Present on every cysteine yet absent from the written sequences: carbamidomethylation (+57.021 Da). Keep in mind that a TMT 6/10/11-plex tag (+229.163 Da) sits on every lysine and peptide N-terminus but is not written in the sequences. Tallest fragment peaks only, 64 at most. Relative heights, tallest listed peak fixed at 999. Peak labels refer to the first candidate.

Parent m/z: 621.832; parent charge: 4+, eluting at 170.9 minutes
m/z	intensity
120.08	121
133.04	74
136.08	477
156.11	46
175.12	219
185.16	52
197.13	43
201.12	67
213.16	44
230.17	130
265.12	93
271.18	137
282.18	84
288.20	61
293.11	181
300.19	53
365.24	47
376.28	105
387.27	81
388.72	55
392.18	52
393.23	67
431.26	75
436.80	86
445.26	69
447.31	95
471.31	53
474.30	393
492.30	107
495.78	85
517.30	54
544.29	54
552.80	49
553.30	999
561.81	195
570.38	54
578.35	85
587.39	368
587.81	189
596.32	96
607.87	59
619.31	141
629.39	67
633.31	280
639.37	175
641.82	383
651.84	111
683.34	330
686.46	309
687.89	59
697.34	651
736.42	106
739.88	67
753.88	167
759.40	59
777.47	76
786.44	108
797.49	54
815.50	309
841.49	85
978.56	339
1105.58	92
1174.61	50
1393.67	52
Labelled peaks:
y1: 175.12
y2: 288.20
y3: 387.27
y4: 474.30
y5: 587.39
y6: 686.46
y7: 815.50
y8: 978.56
b4++: 388.72
b5++: 445.26
b6++: 495.78
b7: 1105.58
b7++: 553.30
b8++: 633.31
b9: 1393.67
b9++: 697.34
b10++: 753.88
y2-NH3: 271.18
y7-H2O: 797.49
b4-NH3: 759.40
b7-H2O++: 544.29
int VL-CO: 185.16
int LS: 201.12
int VL: 213.16
int YE-CO: 265.12
int VLS-H2O: 282.18
int YE: 293.11
int VLS: 300.19
int YEV: 392.18
imm. F: 120.08
imm. C(cam): 133.04
imm. Y: 136.08
tag ion: 230.17
Likeliest peptide: DRFQLTDCQIYEVLSVIR 99%
Molecular formula: C107[13C]4H179N28[15N]O33S | Matched intensity: 66% | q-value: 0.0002 | Neutral mass: 2483.299 Da | Stretches of unproven order: D1-Q4

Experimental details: The sample was sourced from Homo sapiens. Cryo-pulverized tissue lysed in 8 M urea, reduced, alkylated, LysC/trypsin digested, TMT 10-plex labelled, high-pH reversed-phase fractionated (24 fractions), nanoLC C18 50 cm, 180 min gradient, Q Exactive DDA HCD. Recorded for this sample: material: lung tissue; clinical group: never-smoker lung adenocarcinoma without EGFR or ALK alteration; extract: tryptic peptides, high-pH reversed-phase fraction, global proteome; fraction: 3. Proteins were cut into peptides with trypsin. Instrument = Q Exactive; fragmentation = HCD.